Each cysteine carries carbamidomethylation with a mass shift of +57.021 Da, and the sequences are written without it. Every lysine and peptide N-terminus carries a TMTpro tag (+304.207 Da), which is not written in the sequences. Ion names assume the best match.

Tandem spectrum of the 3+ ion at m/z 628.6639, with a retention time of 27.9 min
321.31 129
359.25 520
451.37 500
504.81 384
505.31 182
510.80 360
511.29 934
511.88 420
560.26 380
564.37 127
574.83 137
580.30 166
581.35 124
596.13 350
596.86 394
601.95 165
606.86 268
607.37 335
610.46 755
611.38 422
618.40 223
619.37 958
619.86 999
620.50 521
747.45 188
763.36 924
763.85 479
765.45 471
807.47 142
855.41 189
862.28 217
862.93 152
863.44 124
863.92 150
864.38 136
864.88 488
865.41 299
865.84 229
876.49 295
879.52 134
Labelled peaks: 359.25 (y(3) +LAR); 765.45 (y(7)); 504.81 (y(9)^2+ +SR); 618.40 (b(3) +SPE); 747.45 (b(4) +E); 876.49 (b(5) +E); 560.26 (b(7)^2+ +SR); 763.36 (b(11)^2+); 855.41 (b(13)^2+ +LA)
Peptide matches: {"SPEEESRPPPDLAR": "90%"}
PTMs: only the fixed ones
Molecular formula: C74[13C]7H131N21[15N]2O28
Calculated monoisotopic mass: 1882.9709 Da
Mass error: -0.6 ppm
Matched intensity: 25%
Backbone bonds with an ion: 6 of 13
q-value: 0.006
Protein's organism: Homo sapiens
Order not shown by the fragments: S1-E3, S6-R7, P8-D11, L12-A13

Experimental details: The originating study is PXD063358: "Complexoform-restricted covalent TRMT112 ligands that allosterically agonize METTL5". Sample origin: Homo sapiens. Digestion: trypsin. Fragment ions were generated by CID. Fragment m/z values are accurate only to about 0.5.